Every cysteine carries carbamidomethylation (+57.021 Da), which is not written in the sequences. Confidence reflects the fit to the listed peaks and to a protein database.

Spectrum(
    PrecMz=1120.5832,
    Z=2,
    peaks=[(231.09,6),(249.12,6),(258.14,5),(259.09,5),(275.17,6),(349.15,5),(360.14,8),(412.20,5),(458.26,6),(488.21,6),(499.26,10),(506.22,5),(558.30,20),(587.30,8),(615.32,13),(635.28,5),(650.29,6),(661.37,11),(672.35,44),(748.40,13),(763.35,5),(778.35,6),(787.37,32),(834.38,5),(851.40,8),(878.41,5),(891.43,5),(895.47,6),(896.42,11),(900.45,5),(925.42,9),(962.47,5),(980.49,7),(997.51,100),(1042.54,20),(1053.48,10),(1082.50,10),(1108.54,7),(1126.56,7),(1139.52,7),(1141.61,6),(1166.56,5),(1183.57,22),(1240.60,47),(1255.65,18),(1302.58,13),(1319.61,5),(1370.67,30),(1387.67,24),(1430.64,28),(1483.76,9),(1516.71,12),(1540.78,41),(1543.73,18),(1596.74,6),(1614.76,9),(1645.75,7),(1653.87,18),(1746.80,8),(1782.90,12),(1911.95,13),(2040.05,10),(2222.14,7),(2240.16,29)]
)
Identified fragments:
| m/z | ion |
|---|---|
| 458.26 | b4 |
| 587.30 | b5 |
| 661.37 | y5 |
| 748.40 | y6 |
| 895.47 | y7 |
| 1042.54 | y8 |
| 1141.61 | y9 |
| 1255.65 | y10 |
| 1370.67 | y11 |
| 1483.76 | y12 |
| 1540.78 | y13 |
| 1653.87 | y14 |
| 1782.90 | y15 |
| 1911.95 | y16 |
| 2040.05 | y17 |
| 2240.16 | precursor |
Hits:
1. SIKEELGIDNVFFSPEFLR | 0.99
Elemental formula: C104H158N24O31; Precursor mass error: -0.3 ppm; Bond coverage: 13 of 18; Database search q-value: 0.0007; Measured neutral mass: 2239.152 Da; Stretches of unproven order: S1-I2, P15-R19

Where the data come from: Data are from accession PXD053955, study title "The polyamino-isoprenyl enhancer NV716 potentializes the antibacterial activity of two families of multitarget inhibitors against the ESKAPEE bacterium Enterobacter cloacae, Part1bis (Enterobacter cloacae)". Biological source: Enterobacter cloacae. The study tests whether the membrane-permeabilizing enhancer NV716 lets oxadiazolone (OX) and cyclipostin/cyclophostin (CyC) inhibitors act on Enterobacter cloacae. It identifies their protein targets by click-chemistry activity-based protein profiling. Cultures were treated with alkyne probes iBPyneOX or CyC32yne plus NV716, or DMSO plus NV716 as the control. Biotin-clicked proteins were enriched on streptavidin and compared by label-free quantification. Experimental condition: strain: ATCC 23355; material: cell lysate; extract: streptavidin enrichment of click-labelled proteins. Proteolytic enzyme: trypsin. The instrument in this experiment was Q Exactive Plus. Fragment peaks have been charge-reduced to 1+ wherever their charge could be determined.